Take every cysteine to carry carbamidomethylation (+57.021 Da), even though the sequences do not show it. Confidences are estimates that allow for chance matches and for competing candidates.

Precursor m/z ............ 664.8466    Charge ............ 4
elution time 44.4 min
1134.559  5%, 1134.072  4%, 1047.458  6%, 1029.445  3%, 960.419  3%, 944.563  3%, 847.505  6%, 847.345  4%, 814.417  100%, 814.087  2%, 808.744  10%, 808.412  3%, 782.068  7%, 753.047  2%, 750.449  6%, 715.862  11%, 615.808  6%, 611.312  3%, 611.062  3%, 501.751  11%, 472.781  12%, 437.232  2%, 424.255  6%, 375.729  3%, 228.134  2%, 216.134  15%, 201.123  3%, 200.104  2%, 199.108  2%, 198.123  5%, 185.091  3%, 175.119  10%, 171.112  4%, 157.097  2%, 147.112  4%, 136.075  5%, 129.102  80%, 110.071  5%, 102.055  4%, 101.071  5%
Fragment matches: 101.07 immonium Q, 102.06 immonium E, 157.10 b3²⁺, 175.12 y1, 185.09 internal PS, 198.12 b2-H2O, 199.11 b2-NH3, 201.12 internal TV, 216.13 b2, 437.23 y7²⁺, 501.75 y8²⁺, 611.06 y21⁴⁺, 611.31 y21⁴⁺ 13C, 615.81 y10²⁺, 715.86 y12²⁺, 753.05 y19³⁺, 782.07 y20³⁺, 814.42 y21³⁺
Proposed peptide: SKPSQIRDNTVSIIDEEQLRGDR (prob. 90%)
Mods: none
Formula: C109H186N36O41
Intensity explained: 52%
Backbone bonds with an ion: 8 of 22
Source protein: Cylicin-2 (CYLC2, Q14093)
Position in protein: 49-71
Protein's organism: Homo sapiens
Residues whose order the peaks leave open: S1-K2, Q5-V11, S12-I13, I14-D15, E17-D22

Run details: Sample organism: Homo sapiens. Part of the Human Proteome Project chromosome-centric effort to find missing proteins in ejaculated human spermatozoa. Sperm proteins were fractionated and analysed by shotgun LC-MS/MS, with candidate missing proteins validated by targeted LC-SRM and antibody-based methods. Experimental condition: material: ejaculated spermatozoa. The proteins had been digested by trypsin. Fragmentation: HCD.